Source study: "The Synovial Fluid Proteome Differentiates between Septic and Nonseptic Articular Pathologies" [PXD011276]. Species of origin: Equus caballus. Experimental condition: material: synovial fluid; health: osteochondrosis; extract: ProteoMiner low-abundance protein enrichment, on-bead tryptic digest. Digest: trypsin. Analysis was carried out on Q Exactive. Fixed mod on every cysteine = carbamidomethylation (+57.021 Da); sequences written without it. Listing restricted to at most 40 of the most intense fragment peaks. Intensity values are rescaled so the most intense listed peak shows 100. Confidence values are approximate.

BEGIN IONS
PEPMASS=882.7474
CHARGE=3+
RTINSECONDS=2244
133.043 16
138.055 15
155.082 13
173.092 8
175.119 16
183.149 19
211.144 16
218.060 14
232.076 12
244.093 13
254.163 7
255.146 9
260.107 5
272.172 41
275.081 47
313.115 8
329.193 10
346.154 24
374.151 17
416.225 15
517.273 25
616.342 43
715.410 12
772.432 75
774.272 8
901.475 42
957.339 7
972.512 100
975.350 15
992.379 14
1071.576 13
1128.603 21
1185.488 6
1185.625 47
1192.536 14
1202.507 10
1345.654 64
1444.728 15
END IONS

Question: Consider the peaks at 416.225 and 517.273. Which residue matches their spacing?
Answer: The spacing of 101.048 matches threonine (T), whose residue mass is 101.048.

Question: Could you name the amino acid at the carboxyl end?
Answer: R, that is, arginine.

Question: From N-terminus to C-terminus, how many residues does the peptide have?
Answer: 27 residues in total.

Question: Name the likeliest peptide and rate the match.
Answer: QDSCKGDSGGPLVCGGVAEGVVTSGPR
Estimated probability: 0.99

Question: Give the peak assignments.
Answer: {"y1": 175.119, "y2": 272.172, "y3": 329.193, "y4": 416.225, "y5": 517.273, "y6": 616.342, "y7": 715.410, "y8": 772.432, "y9": 901.475, "y10": 972.512, "y11": 1071.576, "y12": 1128.603, "y13": 1185.625, "y14": 1345.654, "y15": 1444.728, "b2": 244.093, "b10": 992.379, "b12": 1202.507, "y2-H2O": 254.163, "y2-NH3": 255.146, "b3-H2O": 313.115, "b7-NH3": 774.272, "b10-NH3": 975.350, "b12-NH3": 1185.488, "internal GP": 155.082, "internal PL-CO": 183.149, "internal PL": 211.144, "internal CG": 218.060, "internal VC": 260.107, "internal CGG": 275.081, "internal CKG": 346.154, "internal VCGG": 374.151, "imm(C(cam))": 133.043}